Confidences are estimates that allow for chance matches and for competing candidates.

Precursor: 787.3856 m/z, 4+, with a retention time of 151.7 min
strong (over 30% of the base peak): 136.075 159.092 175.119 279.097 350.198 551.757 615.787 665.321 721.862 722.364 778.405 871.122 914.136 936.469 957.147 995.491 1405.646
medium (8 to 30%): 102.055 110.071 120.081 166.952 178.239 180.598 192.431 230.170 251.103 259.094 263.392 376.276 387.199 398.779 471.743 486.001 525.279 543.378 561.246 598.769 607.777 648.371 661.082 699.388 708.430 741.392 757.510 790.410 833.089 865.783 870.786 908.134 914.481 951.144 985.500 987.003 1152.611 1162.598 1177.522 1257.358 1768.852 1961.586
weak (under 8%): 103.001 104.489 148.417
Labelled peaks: {"E immonium": 102.055, "Y immonium": 136.075, "W immonium": 159.092, "y1": 175.119, "a2": 251.103, "internal EE": 259.094, "b2": 279.097, "y6(2+)": 350.198, "y3": 387.199, "y9(2+)": 471.743, "y10(2+)": 551.757, "y11(2+)": 615.787, "y12(2+)": 665.321, "y6": 699.388, "y13(2+)": 721.862, "y13(2+) 13C": 722.364, "y14(2+)": 778.405, "y21(3+)": 833.089, "y22(3+)": 870.786, "y22(3+) 13C": 871.122, "y17(2+)": 985.500, "b11": 1405.646}
Call: YDEELEERLVEWIIVQC(cam)GADVGRPDR
Assignment confidence: 0.99
Close rivals: none
Formula: C136H212N38O46S; Monoisotopic mass: 3145.5139 Da; Mass error: -0.2 ppm; Intensity explained: 53%; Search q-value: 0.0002; Protein: Transgelin (TAGLN, A0ABI8ADB1); Protein positions: 51-76; Taxon: Felis catus; Measured neutral mass: 3145.513 Da

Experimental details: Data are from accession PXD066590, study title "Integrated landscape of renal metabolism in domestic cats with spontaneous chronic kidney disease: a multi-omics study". The sample originates from Felis catus. Conditions of this sample: material: kidney medulla. Peptides were produced with trypsin as the protease. The instrument was Orbitrap Fusion Lumos.